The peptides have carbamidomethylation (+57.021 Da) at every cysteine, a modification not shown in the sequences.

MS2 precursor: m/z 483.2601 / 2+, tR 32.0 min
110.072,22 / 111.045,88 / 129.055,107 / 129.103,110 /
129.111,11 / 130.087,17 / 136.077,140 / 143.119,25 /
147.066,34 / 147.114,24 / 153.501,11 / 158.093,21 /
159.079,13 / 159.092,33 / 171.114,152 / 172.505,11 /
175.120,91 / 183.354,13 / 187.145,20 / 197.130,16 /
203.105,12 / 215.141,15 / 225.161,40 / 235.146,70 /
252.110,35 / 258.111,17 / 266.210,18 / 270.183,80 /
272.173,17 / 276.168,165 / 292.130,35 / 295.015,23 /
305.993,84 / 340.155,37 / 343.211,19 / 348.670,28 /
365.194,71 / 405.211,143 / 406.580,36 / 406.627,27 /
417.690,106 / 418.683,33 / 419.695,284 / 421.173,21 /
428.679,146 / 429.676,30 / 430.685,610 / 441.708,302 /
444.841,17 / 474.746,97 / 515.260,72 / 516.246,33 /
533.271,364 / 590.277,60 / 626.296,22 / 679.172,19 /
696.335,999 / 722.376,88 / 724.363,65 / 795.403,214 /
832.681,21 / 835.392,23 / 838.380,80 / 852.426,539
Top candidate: LGVYQETR [99%]
Modifications: none
Elemental formula: C42H68N12O14
Error: +8.1 ppm
Share of listed intensity explained: 53%
Cleavages seen: 7 of 7
From protein: CD2 antigen cytoplasmic tail-binding protein 2 (CD2BP2, O95400)
Taxon: Homo sapiens
What each peak is: 136.077: imm Y, 143.119: a2, 158.093: y1-NH3, 171.114: b2, 175.120: y1, 258.111: internal QE, 270.183: b3, 276.168: y2, 292.130: internal YQ, 340.155: y5-NH3++, 348.670: y5++, 405.211: y3, 421.173: internal YQE, 474.746: precursor-NH3++, 515.260: y4-H2O, 516.246: y4-NH3, 533.271: y4, 696.335: y5, 795.403: y6, 835.392: y7-NH3, 852.426: y7

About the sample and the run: The analysed material came from Homo sapiens. Fragmentation mode: HCD.